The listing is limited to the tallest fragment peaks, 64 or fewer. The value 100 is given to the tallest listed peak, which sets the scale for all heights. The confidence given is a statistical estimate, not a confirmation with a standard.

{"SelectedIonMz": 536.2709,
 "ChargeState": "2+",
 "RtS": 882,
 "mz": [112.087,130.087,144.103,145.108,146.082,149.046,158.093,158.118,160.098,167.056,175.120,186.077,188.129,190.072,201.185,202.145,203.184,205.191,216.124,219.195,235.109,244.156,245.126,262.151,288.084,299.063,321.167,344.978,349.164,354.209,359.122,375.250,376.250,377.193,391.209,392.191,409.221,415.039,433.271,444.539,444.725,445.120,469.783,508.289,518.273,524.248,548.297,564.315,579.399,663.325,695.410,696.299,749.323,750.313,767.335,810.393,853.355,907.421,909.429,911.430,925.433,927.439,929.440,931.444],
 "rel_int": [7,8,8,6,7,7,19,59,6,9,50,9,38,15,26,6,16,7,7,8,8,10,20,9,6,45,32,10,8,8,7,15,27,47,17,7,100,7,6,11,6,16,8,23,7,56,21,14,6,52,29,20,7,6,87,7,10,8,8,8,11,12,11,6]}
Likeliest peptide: [iTRAQ8plex]-AGDDFSR, 99%
Modifications: an iTRAQ 8-plex tag on the N-terminus
Chemical formula: C38[13C]7H70N13[15N]O16
Error: -2.5 ppm
Share of listed intensity explained: 37%
Backbone bonds with an ion: 6 of 6
Neutral mass: 1070.527 Da
Residues whose order the peaks leave open: none
Labelled peaks:
112.087 → immonium R-NH3
158.093 → y1-NH3
175.120 → y1
245.126 → y2-NH3
262.151 → y2
288.084 → int. GDD
376.250 → b1
391.209 → y3-H2O
392.191 → y3-NH3
409.221 → y3
433.271 → b2
524.248 → y4
548.297 → b3
663.325 → b4
696.299 → y6
810.393 → b5

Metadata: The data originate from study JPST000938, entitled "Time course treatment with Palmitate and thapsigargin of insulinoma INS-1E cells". Source organism: Rattus rattus. Recorded for this sample: material: INS-1E insulinoma cells; strain: INS-1E. The digest was prepared with trypsin. The fragmentation method was HCD, and the measurements were made on LTQ Orbitrap Velos.